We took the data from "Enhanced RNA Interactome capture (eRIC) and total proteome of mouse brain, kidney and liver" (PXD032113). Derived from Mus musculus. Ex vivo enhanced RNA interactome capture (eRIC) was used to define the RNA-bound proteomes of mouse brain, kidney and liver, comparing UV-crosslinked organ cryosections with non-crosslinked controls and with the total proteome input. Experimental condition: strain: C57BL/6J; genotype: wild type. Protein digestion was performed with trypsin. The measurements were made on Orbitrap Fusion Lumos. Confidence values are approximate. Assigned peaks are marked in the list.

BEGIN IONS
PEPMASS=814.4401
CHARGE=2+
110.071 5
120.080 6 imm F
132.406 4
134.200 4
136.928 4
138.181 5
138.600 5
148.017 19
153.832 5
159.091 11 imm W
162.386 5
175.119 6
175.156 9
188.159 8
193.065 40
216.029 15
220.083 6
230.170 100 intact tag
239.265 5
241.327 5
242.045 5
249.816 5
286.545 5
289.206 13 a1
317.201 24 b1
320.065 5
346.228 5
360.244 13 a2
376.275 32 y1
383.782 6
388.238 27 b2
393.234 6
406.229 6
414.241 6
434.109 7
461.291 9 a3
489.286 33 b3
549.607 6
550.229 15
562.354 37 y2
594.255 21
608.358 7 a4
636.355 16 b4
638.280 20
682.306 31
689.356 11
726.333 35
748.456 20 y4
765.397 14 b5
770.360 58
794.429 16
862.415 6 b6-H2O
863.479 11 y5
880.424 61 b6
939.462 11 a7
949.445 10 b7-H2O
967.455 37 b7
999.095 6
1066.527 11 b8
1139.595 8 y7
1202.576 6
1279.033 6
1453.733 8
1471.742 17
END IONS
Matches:
  [TMT6plex]-SATFEDSVWK[TMT6plex] - 0.99
Modifications: a TMT 6/10/11-plex tag on the N-terminus and a TMT 6/10/11-plex tag on K10; Error: -0.2 ppm; Bonds covered: 9 of 9; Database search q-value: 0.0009